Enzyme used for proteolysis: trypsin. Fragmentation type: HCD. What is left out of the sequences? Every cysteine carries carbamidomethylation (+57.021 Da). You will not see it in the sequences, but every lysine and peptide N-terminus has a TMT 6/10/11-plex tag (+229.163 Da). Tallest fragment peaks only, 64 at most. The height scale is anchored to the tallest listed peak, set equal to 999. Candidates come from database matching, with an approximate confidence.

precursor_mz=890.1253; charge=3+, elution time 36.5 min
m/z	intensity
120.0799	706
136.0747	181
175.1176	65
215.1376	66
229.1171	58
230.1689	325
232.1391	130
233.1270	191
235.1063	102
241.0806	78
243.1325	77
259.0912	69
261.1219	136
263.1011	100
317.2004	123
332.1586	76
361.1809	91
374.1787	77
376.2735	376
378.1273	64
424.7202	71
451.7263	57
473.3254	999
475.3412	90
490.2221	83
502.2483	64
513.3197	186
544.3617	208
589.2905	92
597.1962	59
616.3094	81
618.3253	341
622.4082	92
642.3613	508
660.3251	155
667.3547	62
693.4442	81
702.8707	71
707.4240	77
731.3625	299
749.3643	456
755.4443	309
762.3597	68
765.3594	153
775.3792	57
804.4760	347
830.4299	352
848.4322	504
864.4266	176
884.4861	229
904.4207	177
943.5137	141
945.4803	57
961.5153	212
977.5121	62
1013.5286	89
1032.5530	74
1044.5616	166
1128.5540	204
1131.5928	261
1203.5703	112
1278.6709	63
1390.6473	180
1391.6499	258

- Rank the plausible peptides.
  SPVELEEDFDVIFDPYAPK
Assignment confidence: near certain, 99%

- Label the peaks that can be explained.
  473.3254 y(2)
120.0799 imm. F
642.3613 b(4)
376.2735 y(1)
804.4760 y(5)
230.1689 whole tag
755.4443 b(5)
1391.6499 b(10) iso1
884.4861 b(6)
544.3617 y(3)
1128.5540 b(8)
233.1270 PY-CO internal
513.3197 b(3)
136.0747 imm. Y
1390.6473 b(10)
261.1219 PY internal
317.2004 b(1)
235.1063 YA internal
263.1011 DF internal
1013.5286 b(7)
241.0806 EE-H2O internal
243.1325 EL internal
707.4240 y(4)
332.1586 PYA internal
259.0912 EE internal
215.1376 EL-CO internal
378.1273 DFD internal
229.1171 VE internal
Apparently also in the isolation window: TASEM[Oxidation]VLADDNFSTIVAAVEEGR (3+), giving y(1) 175.1176, y(2) 232.1391, y(3) 361.1809, y(4) 490.2221, y(5) 589.2905, b(4) 618.3253, y(6) 660.3251, y(7) 731.3625, b(5) 765.3594, y(8) 830.4299, b(6) 864.4266, y(9) 943.5137, b(7) 977.5121, y(10) 1044.5616, y(11) 1131.5928